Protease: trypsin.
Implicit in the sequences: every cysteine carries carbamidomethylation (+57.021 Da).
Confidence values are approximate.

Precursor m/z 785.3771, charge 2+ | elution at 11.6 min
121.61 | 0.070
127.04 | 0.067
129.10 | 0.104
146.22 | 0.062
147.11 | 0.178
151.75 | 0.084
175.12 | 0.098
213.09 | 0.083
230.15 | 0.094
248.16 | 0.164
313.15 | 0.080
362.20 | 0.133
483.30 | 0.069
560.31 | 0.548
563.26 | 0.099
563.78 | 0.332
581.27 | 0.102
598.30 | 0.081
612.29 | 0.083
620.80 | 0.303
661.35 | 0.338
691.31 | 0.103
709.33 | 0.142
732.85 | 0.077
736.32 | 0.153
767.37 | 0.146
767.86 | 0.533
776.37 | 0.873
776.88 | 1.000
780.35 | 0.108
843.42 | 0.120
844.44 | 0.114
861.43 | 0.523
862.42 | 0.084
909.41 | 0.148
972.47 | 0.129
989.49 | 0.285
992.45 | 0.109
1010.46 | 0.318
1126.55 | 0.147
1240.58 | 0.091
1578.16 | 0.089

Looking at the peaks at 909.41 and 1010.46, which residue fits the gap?
The difference is 101.05, which corresponds to threonine (T), residue mass 101.05.

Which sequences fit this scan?
- ETVNHQAETPTNTK, probability 0.99

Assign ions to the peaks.
* 129.10 = y1-H2O
* 147.11 = y1
* 213.09 = b2-H2O
* 230.15 = y2-H2O
* 248.16 = y2
* 313.15 = internal-PTN
* 362.20 = y3
* 560.31 = y5
* 563.26 = b5-H2O
* 563.78 = y10^2
* 581.27 = b5
* 612.29 = y11-NH3^2
* 620.80 = y11^2
* 661.35 = y6
* 691.31 = b6-H2O
* 709.33 = b6
* 776.37 = precursor-H2O^2
* 776.88 = precursor-NH3^2
* 843.42 = y8-H2O
* 861.43 = y8
* 909.41 = b8
* 972.47 = y9-NH3
* 989.49 = y9
* 992.45 = b9-H2O
* 1010.46 = b9
* 1126.55 = y10
* 1240.58 = y11

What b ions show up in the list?
b5, b6, b8 and b9.

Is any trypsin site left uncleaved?
Zero missed sites.

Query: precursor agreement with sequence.
The m/z calculates to 785.3788, so the error is -2.2 ppm.

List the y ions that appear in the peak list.
y1, y2, y3, y5, y6, y8, y9, y10 and y11.